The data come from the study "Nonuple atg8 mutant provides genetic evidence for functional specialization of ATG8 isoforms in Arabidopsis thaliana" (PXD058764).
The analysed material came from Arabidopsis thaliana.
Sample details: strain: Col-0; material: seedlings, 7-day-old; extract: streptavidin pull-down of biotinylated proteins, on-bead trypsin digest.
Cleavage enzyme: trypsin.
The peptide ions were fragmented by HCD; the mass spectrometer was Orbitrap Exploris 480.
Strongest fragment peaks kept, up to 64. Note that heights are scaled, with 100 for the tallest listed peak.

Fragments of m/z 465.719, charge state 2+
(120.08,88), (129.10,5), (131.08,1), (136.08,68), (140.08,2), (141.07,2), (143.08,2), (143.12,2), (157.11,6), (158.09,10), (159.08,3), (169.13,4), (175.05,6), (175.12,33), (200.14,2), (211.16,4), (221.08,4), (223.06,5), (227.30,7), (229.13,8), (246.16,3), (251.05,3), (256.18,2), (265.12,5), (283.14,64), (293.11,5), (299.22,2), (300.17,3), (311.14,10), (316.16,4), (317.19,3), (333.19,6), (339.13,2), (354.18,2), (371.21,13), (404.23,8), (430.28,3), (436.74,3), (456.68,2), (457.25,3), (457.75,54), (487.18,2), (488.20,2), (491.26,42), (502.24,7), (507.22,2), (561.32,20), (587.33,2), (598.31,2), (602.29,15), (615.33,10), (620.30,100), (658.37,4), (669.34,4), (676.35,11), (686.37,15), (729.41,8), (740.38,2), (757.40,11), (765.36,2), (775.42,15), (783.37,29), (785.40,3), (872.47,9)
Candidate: FYESASAR
Assignment confidence: 99%
Theoretical neutral mass: 929.4243 Da | Explained intensity: 66% | Bond coverage: 7 of 7
What each peak is:
m/z 620.30: y6
m/z 120.08: immonium F
m/z 136.08: immonium Y
m/z 283.14: a2
m/z 491.26: y5
m/z 175.12: y1
m/z 783.37: y7
m/z 602.29: y6-H2O
m/z 311.14: b2
m/z 158.09: y1-NH3
m/z 404.23: y4
m/z 229.13: y2-NH3
m/z 157.11: y1-H2O
m/z 333.19: y3
m/z 293.11: internal-YE
m/z 265.12: internal-YE-CO
m/z 316.16: y3-NH3
m/z 159.08: internal-SA
m/z 246.16: y2
m/z 765.36: y7-H2O
m/z 141.07: internal-SA-H2O
m/z 131.08: internal-SA-CO